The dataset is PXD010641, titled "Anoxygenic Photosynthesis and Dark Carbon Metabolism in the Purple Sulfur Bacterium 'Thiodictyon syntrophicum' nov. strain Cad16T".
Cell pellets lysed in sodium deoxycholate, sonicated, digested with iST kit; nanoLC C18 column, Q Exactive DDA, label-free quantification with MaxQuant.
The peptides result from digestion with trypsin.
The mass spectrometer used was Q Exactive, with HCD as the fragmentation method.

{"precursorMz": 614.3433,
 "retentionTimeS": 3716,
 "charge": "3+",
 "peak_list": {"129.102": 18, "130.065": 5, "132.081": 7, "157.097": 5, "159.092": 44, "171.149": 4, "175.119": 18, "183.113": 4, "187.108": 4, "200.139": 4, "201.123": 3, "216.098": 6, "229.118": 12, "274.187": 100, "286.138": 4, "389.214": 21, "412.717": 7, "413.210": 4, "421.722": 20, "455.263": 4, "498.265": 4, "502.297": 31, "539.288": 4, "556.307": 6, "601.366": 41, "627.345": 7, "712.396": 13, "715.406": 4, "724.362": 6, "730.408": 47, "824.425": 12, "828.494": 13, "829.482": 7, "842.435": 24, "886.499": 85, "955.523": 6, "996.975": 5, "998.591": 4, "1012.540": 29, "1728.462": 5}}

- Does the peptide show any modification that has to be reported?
  None.

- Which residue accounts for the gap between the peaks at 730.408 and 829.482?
  Observed 99.074, residue mass 99.068, matched to valine (V).

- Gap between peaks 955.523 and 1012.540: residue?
  With a residue mass of 57.021, glycine (G) matches the gap of 57.017.

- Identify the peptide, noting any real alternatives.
    KADLQANTLGVEVIDVR: very high

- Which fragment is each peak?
  y1+ 175.119
y2+ 274.187
y3+ 389.214
y4+ 502.297
y5+ 601.366
y6+ 730.408
y7+ 829.482
y8+ 886.499
b2+ 200.139
b5+ 556.307
b6+ 627.345
b8+ 842.435
b8++ 421.722
b9+ 955.523
b10+ 1012.540
y6-H2O+ 712.396
b2-NH3+ 183.113
b7-NH3+ 724.362
b8-H2O+ 824.425
b8-H2O++ 412.717
b8-NH3++ 413.210
b10-NH3++ 498.265
int. GV-CO 129.102
int. GV 157.097
int. DL-CO 201.123
int. NT 216.098
int. DL 229.118
int. GVE 286.138